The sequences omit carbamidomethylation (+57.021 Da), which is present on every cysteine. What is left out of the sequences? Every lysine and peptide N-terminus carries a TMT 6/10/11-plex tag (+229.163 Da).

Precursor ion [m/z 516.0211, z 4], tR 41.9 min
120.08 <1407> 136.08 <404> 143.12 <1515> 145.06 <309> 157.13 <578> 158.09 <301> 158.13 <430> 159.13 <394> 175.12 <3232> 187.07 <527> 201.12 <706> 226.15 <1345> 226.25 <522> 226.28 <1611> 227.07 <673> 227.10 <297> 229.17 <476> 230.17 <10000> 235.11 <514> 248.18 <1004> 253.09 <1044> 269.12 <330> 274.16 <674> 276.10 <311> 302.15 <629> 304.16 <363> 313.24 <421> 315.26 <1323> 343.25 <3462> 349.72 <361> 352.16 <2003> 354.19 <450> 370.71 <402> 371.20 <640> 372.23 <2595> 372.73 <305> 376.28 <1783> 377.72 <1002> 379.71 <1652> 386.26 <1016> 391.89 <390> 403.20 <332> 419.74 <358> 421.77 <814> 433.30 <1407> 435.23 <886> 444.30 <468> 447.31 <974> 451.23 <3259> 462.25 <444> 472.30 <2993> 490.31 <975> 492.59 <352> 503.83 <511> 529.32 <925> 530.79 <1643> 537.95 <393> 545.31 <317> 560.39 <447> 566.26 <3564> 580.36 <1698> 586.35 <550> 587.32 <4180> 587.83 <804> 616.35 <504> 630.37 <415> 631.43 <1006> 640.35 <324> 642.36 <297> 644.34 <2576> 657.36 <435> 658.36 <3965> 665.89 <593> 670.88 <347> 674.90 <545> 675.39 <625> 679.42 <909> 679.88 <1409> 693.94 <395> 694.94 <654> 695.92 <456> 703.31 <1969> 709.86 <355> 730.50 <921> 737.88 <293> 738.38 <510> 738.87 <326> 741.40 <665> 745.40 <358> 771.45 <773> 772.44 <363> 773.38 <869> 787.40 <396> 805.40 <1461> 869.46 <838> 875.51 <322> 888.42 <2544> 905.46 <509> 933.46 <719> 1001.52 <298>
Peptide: IEDGEDLKHDFER
Probability: 99%
Not ruled out: none found
Formula: C84[13C]8H143N21[15N]2O30
Calculated mass: 2060.0580 Da
Precursor mass error: -1.3 ppm
Share of listed intensity explained: 48%
Cleavages seen: 12 of 12
Source protein: Unconventional myosin-IXb (MYO9B, Q13459)
Position in protein: 371-383
Observed mass: 2060.055 Da
Assignments:
175.12 y1
304.16 y2
451.23 y3
566.26 y4
703.31 y5
352.16 y5^2+
235.11 y5^3+
530.79 y6^2+
354.19 y6^3+
391.89 y7^3+
737.88 y10^2+
343.25 b1
472.30 b2
587.32 b3
644.34 b4
773.38 b5
888.42 b6
679.88 b8^2+
158.09 y1-NH3
670.88 b8-H2O^2+
315.26 a1
444.30 a2
616.35 a4
120.08 immonium F
230.17 tag ion
738.38 y10^2+ 13C

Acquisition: The sample derives from Homo sapiens. Cell pellets lysed in SDT buffer, FASP trypsin digestion, TMT 6-plex labelling, high-pH reverse-phase fractionation, nanoLC C18 separation, Orbitrap data-dependent top10 HCD acquisition in positive mode. Experimental condition: strain: SaOS-2; material: osteosarcoma cells; tmt mix: MST4 overexpression and empty vector control, three replicates each. The protease here was trypsin. For these measurements the instrument was Orbitrap Fusion and fragmentation was done by HCD.